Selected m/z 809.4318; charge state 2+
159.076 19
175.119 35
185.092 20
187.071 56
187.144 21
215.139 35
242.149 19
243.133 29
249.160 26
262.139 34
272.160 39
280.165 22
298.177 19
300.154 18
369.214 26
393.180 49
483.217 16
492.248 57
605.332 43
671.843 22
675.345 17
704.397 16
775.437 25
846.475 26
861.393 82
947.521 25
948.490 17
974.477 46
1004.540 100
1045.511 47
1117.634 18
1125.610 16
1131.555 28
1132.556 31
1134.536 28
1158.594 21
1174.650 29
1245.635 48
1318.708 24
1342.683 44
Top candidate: GELGSGLGTAAVIVMDK
Conf.: secure
Formula: C69H120N18O24S | Calculated monoisotopic mass: 1616.8444 Da | Precursor error: +2.9 ppm | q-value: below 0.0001 | Protein: NADH-quinone oxidoreductase subunit F (nuoF, Q5LPS2) | Location: 311-327 | Taxon: Ruegeria pomeroyi | Residues whose order the peaks leave open: G1-E2, G4-S5, D16-K17
Explained peaks: {"y10": 1004.540, "y4": 492.248, "b2": 187.071, "y3": 393.180, "y5": 605.332, "a3": 272.160, "internal-EL-28": 215.139, "y2": 262.139, "internal-EL": 243.133, "y12": 1174.650, "y8": 846.475, "y9": 947.521, "y7": 775.437, "y14": 1318.708, "a2": 159.076, "internal-AAV": 242.149, "b3": 300.154, "y11": 1117.634, "y6": 704.397, "b6-18": 483.217}
Probable second peptide in the scan: LYPSLALGEEELER (2+), giving y1 175.119, y7 861.393, y8 974.477, y9 1045.511, y10 1158.594, y11 1245.635, y12 1342.683

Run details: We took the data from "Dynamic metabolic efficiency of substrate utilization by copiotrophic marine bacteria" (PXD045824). Species listed for the study: Alteromonas macleodii and Ruegeria pomeroyi DSS-3. The digesting enzyme was trypsin. Instrument of acquisition: Orbitrap Fusion.